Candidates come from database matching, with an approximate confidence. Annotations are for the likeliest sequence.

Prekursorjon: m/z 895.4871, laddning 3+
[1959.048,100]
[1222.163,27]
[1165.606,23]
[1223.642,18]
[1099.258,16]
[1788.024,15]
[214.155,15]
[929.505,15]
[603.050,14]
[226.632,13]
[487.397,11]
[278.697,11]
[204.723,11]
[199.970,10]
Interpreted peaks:
| m/z | ion |
|---|---|
| 929.505 | y16^2 |
| 1959.048 | y17 |
| 1165.606 | y20^2 |
| 1222.163 | y21^2 |
| 214.155 | a2 |
Interpretation: QIIEELTELPVVVELASDFLDRR
Estimated confidence: 60%
Other contenders: none in contention
Observed mass: 2683.439 Da

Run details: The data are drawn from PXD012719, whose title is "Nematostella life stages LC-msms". The sample was sourced from Nematostella vectensis. Enzyme used for proteolysis: trypsin. Mass spectrometer used: Q Exactive. The peak lists were processed by MaxQuant, which moves fragments of known charge to their 1+ m/z.